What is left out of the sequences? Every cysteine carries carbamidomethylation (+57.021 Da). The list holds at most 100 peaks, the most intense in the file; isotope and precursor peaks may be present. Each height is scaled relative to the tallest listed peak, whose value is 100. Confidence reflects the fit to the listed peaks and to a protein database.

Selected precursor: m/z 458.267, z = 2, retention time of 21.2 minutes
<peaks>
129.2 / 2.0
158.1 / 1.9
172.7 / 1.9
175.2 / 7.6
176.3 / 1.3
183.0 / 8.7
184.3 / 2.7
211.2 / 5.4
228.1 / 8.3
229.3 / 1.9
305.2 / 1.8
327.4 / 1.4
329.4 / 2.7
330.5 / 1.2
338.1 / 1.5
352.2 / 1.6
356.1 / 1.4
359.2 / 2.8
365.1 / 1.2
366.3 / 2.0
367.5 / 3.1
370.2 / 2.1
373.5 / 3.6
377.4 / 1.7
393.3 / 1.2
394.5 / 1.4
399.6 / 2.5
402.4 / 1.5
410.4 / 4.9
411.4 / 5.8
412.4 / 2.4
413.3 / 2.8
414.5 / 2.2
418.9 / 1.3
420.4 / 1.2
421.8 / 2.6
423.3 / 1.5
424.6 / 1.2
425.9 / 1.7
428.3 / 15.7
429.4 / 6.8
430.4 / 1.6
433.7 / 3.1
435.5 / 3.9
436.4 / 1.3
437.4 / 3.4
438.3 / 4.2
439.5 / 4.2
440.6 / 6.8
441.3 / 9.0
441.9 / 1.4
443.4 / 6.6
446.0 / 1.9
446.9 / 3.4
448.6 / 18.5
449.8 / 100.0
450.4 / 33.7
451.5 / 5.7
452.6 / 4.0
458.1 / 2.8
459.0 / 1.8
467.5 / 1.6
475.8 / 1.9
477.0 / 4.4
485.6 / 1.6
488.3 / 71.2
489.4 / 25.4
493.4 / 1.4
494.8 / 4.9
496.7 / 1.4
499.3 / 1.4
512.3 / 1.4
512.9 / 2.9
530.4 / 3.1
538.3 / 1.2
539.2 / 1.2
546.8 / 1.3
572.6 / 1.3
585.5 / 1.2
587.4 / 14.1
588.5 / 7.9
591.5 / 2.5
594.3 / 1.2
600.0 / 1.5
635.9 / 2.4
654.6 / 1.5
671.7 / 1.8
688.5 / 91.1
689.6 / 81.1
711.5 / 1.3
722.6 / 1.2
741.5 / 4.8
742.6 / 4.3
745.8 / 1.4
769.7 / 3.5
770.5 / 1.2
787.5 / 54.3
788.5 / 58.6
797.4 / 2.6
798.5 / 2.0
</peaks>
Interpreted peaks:
175.2 y1 +R
488.3 y4 +PSE
587.4 y5 +V
688.5 y6 +T
787.5 y7 +V
228.1 b2 +KV
329.4 b3 +T
428.3 b4 +V
741.5 b7 +PSE
211.2 b2-NH3
410.4 b4-H2O
489.4 y4 isotope
Sequences that fit:
  KVTVPSER (confidence 98%)
Chemical formula: C39H70N12O13; Intensity explained: 38%; Species: Rhizobium johnstonii; Neutral mass: 914.519 Da

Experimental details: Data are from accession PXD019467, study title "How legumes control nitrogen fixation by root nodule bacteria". Derived from Rhizobium johnstonii 3841. Sample details: strain: 3841; material: bacterial cells (nodule bacteroids mixed with free-living cells); mix: unlabelled pea nodule bacteroids vs 15N-labelled free-living cells (AMS with succinate). Cleavage enzyme: trypsin. MS/MS on LTQ Orbitrap, fragmentation by CID. Fragment tolerance: 0.5 m/z.